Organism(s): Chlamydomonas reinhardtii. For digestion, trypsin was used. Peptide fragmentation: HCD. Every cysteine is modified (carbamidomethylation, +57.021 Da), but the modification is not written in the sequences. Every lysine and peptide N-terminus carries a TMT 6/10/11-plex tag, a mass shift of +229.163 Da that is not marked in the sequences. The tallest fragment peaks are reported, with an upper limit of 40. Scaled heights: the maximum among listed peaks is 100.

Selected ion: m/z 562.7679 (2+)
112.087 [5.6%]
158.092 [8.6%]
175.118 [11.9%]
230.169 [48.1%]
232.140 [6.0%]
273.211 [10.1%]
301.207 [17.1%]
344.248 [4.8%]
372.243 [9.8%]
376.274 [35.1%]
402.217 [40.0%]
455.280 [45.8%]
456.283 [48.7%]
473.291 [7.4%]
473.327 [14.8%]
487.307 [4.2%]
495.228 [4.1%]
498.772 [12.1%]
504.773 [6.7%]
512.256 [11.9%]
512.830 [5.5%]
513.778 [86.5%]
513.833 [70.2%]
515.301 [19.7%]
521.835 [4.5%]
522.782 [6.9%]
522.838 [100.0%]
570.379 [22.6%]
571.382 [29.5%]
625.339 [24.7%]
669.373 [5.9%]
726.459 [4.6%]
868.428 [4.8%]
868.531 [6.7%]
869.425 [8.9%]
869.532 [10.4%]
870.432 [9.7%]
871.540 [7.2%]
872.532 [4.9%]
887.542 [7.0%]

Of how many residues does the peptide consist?
Peptide length = 9 residues.

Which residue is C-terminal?
It is arginine (R).

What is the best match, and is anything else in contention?
GDLPGGS[+79.9663]GR
How sure: 0.99
Next best: none

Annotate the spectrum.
[(112.09, "imm(R-NH3)"), (158.09, "y1-NH3"), (175.12, "y1"), (230.17, "intact tag"), (232.14, "y2"), (402.22, "b2"), (487.31, "a3"), (512.26, "y6-H3PO4"), (513.78, "prec-H3PO4++"), (515.30, "b3"), (625.34, "y7-H3PO4"), (669.37, "b5")]

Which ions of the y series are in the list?
y1 and y2.